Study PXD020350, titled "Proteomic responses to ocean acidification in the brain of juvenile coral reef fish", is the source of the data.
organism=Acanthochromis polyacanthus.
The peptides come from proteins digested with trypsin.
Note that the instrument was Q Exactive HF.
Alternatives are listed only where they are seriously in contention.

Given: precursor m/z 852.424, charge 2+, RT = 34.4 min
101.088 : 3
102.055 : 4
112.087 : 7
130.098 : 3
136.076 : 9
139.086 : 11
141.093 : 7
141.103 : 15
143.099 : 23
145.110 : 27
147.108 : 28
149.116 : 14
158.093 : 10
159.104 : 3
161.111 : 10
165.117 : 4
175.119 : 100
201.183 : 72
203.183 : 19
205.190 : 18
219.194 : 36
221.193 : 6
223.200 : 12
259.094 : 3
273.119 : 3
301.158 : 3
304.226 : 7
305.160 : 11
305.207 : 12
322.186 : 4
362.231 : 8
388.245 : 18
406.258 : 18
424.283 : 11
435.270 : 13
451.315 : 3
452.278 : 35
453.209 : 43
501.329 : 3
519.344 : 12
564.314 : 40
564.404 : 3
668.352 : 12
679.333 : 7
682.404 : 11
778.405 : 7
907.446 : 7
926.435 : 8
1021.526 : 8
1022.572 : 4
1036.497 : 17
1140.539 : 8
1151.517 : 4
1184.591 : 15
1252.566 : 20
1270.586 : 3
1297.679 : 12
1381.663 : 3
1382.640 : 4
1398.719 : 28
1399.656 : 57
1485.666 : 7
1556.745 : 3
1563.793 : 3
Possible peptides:
#1 [+304.2054]-FTDEEVDELFR 0.99
Modifications: an iTRAQ 8-plex tag on the N-terminus; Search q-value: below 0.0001; Precursor neutral mass: 1702.833 Da
Annotation: y1 (175.12); y2 (322.19); y3 (435.27); y4 (564.31); y5 (679.33); y6 (778.41); y7 (907.45); y8 (1036.50); y9 (1151.52); y10 (1252.57); b1 (452.28); b3 (668.35); b5 (926.44); b7 (1140.54); b9 (1382.64); y1-NH3 (158.09); y2-NH3 (305.16); a1 (424.28); E immonium (102.06); R-NH3 immonium (112.09)
Probable second peptide in the scan: [+304.2054]-TLYLQVLDYDR (2+), giving y3 (453.21); b2 (519.34); b3 (682.40); y8 (1021.53); y9 (1184.59); y10 (1297.68)